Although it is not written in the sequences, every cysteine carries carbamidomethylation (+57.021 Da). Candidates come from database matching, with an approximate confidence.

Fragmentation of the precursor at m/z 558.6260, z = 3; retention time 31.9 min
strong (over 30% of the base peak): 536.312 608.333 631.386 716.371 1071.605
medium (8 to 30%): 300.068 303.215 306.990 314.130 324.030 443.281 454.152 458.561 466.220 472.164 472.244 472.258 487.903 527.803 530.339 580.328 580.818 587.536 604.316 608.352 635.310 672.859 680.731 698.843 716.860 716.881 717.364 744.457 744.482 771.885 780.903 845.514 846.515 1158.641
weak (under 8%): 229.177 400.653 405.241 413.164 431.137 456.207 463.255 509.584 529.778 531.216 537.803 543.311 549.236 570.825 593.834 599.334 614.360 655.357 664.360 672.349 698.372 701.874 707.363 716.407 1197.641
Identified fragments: {"303.215": "y2", "530.339": "y4", "631.386": "y5", "744.482": "y6", "845.514": "y7", "1071.605": "y9", "536.312": "y9^2+", "1158.641": "y10", "608.333": "y11^2+", "672.859": "y12^2+", "716.371": "y13^2+", "780.903": "y14^2+", "614.360": "y5-17", "527.803": "y9-17^2+", "570.825": "y10-18^2+", "1197.641": "y11-18", "599.334": "y11-18^2+", "707.363": "y13-18^2+", "771.885": "y14-18^2+"}
Top candidate: LESEGSPETLTNLRK
Confidence: 99%
Calculated mass: 1672.8632 Da | Share of listed intensity explained: 53% | Bond coverage: 11 of 14 | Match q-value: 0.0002 | Protein: Very-long-chain (3R)-3-hydroxyacyl-CoA dehydratase 3 (HACD3, Q9P035) | Position in protein: 133-147

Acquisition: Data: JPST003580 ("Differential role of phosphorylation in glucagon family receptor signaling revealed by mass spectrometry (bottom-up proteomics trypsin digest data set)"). Sample source (organism): Homo sapiens. The study asks which C-terminal tail residues of glucagon-family class B1 GPCRs (GCGR, GIPR, GLP-1R) become phosphorylated after agonist stimulation. In this bottom-up dataset, HEK293-derived cells transiently expressing FLAG-tagged GCGR or GIPR were stimulated for 10 min with 1 µM native peptide agonist or DMSO vehicle. In a further GCGR experiment, cells were treated with a biotinylated agonist or antagonist and the receptor was enriched on streptavidin. Receptors were immunoprecipitated or enriched and digested with trypsin for phosphopeptide quantification. Sample conditions: strain: FreeStyle 293-F; material: cells; treatment: vehicle (DMSO); time: 10 min. The protein sample was treated with trypsin for digestion.